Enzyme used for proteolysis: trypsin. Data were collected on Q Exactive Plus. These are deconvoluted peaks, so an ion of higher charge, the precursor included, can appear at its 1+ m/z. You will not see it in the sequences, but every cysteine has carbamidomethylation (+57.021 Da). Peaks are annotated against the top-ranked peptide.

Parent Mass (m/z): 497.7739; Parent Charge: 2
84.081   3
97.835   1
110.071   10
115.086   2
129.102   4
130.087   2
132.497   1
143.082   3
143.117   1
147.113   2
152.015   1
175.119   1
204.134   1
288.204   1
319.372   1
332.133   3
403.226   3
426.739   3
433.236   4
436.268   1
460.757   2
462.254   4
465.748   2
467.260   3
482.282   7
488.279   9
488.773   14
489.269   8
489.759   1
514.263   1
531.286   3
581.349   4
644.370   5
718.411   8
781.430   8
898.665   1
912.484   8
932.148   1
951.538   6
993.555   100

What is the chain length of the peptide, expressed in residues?
Its length is 11 residues.

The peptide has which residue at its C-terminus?
K = lysine.

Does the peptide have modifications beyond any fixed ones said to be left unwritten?
No.

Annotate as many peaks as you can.
147.11 = y1 | 204.13 = y2 | 403.23 = y5 | 531.29 = y6 | 644.37 = y7 | 781.43 = y8 | 426.74 = y9^2 | 462.25 = y10^2 | 143.08 = b2 | 129.10 = y1-H2O | 130.09 = y1-NH3 | 514.26 = y6-NH3 | 115.09 = a2 | 488.77 = prec-H2O^2 | 489.27 = prec-NH3^2 | 84.08 = imm K-NH3 | 110.07 = imm H

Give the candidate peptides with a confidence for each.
{"AAAHLQAGAGK": 0.99}

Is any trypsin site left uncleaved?
The peptide contains none.